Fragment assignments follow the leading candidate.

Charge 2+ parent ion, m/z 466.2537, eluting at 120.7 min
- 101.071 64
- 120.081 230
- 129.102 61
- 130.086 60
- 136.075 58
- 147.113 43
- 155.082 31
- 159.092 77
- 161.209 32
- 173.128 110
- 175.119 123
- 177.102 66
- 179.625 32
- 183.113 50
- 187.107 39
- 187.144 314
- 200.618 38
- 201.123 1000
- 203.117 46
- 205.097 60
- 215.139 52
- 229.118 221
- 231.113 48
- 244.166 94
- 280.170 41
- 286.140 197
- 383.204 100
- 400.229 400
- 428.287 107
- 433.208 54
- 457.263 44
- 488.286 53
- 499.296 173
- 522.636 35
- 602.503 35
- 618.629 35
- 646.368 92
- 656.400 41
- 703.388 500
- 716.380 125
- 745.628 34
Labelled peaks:
- y(1), 175.119
- y(4), 400.229
- y(4)^2, 200.618
- y(5), 499.296
- y(6), 646.368
- y(7), 703.388
- b(2), 229.118
- b(3), 286.140
- b(4), 433.208
- y(4)-NH3, 383.204
- a(2), 201.123
- int(PG), 155.082
- int(GF-CO), 177.102
- int(GF), 205.097
- imm F, 120.081
ID: DLGFVPGAR
Chance of being right: 99%
Modified residues: none | Molecular formula: C42H66N12O12 | Mass error: +0.6 ppm | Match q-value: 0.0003 | Measured neutral mass: 930.493 Da

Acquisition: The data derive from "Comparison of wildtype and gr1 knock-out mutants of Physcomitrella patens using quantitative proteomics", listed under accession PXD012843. The sample is from Physcomitrium patens. Enzyme used for proteolysis: trypsin. Fragmentation: HCD; instrument: Q Exactive.